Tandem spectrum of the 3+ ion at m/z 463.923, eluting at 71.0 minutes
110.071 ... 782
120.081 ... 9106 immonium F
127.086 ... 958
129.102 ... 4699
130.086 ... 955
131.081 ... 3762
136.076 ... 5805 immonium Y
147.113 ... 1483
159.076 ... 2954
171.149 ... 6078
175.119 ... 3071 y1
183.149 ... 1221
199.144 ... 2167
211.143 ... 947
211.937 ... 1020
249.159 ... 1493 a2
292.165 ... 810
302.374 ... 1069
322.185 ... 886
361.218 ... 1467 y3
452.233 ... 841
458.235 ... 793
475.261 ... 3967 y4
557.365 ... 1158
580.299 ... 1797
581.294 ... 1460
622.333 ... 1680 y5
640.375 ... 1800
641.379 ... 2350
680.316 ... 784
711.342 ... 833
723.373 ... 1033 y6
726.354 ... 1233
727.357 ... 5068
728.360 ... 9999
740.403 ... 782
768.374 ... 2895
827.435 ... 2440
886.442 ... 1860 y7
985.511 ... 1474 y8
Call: LYKVYTFNSVR (0.99)
Mods: none
Chemical formula: C66H100N16O17
Bonds covered: 7 of 10
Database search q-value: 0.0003
Measured neutral mass: 1388.747 Da

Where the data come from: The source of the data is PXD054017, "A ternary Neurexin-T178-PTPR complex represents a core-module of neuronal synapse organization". The study covers Mus musculus and Rattus norvegicus. Sample details: material: brain membrane fraction; treatment: none (input membranes); method: Q Exactive HF-X, HCD top25. The protease here was trypsin. Note that fragmentation was by HCD.